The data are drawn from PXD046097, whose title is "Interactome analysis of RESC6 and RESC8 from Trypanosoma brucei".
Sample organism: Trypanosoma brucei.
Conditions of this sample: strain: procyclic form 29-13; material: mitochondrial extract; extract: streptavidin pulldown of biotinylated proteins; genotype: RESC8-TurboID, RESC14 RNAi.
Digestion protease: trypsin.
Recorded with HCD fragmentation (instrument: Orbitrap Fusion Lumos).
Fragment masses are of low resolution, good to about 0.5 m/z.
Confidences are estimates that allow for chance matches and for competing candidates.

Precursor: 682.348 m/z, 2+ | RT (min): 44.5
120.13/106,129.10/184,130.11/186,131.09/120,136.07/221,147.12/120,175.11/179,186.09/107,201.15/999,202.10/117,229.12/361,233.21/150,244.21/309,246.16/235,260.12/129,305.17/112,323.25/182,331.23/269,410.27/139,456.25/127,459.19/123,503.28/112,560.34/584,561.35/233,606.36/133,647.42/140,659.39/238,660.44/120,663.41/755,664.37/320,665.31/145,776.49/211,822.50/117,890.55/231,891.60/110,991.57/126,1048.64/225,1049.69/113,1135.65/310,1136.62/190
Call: DLSGTNIGFQSPK
Match probability: 99%
Elemental formula: C59H94N16O21 | Theoretical neutral mass: 1362.6779 Da | Share of listed intensity explained: 71% | Bonds covered: 11 of 12 | Organism: Trypanosoma brucei | Order taken from the database: D1-L2
Labelled peaks: y1 +K at 147.12; y2 +P at 244.21; y3 +S at 331.23; y4 +Q at 459.19; y5 +F at 606.36; y6 +G at 663.41; y7 +I at 776.49; y8 +N at 890.55; y9 +T at 991.57; y10 +G at 1048.64; y11 +S at 1135.65; b2 +DL at 229.12; y1-H2O at 129.10; y1-NH3 at 130.11; y6-H2O++ at 323.25; b5-H2O at 456.25; a2 at 201.15; a6 at 560.34; imm. F at 120.13; y6 13C at 664.37; y8 13C at 891.60; y10 13C at 1049.69; y11 13C at 1136.62